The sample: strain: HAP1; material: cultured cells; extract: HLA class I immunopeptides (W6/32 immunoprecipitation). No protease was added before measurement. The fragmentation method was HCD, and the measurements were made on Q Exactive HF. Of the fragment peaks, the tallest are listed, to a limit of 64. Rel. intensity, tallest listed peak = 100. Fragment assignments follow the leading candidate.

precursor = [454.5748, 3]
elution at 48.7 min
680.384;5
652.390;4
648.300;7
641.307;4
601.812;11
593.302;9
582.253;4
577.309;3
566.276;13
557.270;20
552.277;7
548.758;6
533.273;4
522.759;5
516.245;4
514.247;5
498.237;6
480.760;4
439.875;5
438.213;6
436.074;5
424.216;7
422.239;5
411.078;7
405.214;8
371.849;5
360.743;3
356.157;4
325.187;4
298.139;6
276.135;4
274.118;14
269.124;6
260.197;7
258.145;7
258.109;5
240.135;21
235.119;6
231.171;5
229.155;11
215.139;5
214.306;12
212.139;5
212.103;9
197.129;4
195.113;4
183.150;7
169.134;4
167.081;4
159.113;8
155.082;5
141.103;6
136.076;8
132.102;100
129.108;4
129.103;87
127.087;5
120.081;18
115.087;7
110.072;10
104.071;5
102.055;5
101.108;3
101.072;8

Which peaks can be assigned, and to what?
101.072 Q immonium; 101.108 a1; 102.055 E immonium; 120.081 F immonium; 132.102 y1; 231.171 y2; 240.135 b2-H2O; 258.145 b2; 269.124 int(GPN); 356.157 int(GPNS); 405.214 b3; 514.247 b9-NH3++; 516.245 b4-NH3; 522.759 b9++; 533.273 b4; 557.270 b10-H2O++; 566.276 b10++; 648.300 b5

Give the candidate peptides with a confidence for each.
KEFQDKGPNSVL
ID confidence: 99%

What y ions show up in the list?
y1 and y2.

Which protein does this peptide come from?
Biotin--protein ligase (HLCS, P50747), residues 649 to 660.

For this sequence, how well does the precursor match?
Expected m/z 454.5735; deviation +2.9 ppm.

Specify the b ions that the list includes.
b2, b3, b4, b5, b9 and b10.